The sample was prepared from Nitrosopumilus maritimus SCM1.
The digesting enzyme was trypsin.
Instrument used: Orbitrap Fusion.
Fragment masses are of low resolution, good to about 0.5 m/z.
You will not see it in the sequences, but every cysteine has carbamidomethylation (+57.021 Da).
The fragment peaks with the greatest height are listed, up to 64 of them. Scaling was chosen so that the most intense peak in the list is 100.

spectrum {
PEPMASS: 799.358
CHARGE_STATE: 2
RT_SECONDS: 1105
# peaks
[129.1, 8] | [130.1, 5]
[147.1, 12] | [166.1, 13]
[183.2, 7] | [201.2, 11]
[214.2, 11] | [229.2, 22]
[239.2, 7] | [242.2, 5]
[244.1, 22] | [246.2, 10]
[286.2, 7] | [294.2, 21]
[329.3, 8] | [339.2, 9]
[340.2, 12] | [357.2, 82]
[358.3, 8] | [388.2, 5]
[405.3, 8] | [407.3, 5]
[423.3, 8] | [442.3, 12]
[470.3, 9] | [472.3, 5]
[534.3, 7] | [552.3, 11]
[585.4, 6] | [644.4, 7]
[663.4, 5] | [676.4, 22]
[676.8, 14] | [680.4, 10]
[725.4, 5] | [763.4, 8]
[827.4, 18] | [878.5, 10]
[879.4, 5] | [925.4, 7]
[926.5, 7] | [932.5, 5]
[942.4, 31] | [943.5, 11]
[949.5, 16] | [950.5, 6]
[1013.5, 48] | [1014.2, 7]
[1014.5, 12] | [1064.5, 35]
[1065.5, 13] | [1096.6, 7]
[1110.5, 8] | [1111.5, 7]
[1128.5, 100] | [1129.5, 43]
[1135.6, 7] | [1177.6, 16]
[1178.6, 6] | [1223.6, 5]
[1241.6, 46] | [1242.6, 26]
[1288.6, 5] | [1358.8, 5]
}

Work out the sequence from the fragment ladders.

Since the precursor at m/z 799.358 has charge 2+, its neutral mass is 1596.701 Da.

y fragments, read from the C-terminus, starting with one water and one proton (19.018):
y1 147.1: +128.1 = K/Q
y2 294.2: +147.1 = F
y3 423.3: +129.1 = E
y4 552.3: +129.0 = E
y5 680.4: +128.1 = K/Q
y6 827.4: +147.0 = possibly F, or M(+15.99)
y7 942.4: +115.0 = D
y8 1013.5: +71.1 = A
y9 1128.5: +115.0 = D
y10 1241.6: +113.1 = L/I
From the final y ion to the full peptide (MH+): 356.1 = a gap, left open

Reading the b ions from the N-terminus, with a proton (1.007) as the start:
b2 229.2: +228.2 = tentatively D + L/I, or E + V, or M + P, or N + N, order unknown
b3 357.2: +128.0 = K/Q
b4 470.3: +113.1 = L/I
b5 585.4: +115.1 = D

Putting the steps together: [228.2](K/Q)LDAD[147.0](K/Q)EEF(K/Q). This is not a full sequence. L = Leu or Ile.

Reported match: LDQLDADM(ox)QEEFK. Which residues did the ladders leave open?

- LD: calculated 228.111, observed 228.2
- M(ox): calculated 147.035, observed 147.0
Peptide mass: 1596.698 Da (calculated).

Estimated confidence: 99%
Assignments: 147.1 [y1] | 294.2 [y2] | 423.3 [y3] | 552.3 [y4] | 680.4 [y5] | 827.4 [y6] | 942.4 [y7] | 1013.5 [y8] | 1128.5 [y9] | 1241.6 [y10] | 229.2 [b2] | 357.2 [b3] | 470.3 [b4] | 585.4 [b5] | 129.1 [y1-18] | 405.3 [y3-18] | 534.3 [y4-18] | 663.4 [y5-17] | 925.4 [y7-17] | 1110.5 [y9-18] | 1223.6 [y10-18] | 676.4 [y11-18^2+] | 339.2 [b3-18] | 340.2 [b3-17] | 201.2 [a2] | 329.3 [a3] | 442.3 [a4] | 358.3 [b3 iso1] | 943.5 [y7 iso1] | 1129.5 [y9 iso1] | 1242.6 [y10 iso1]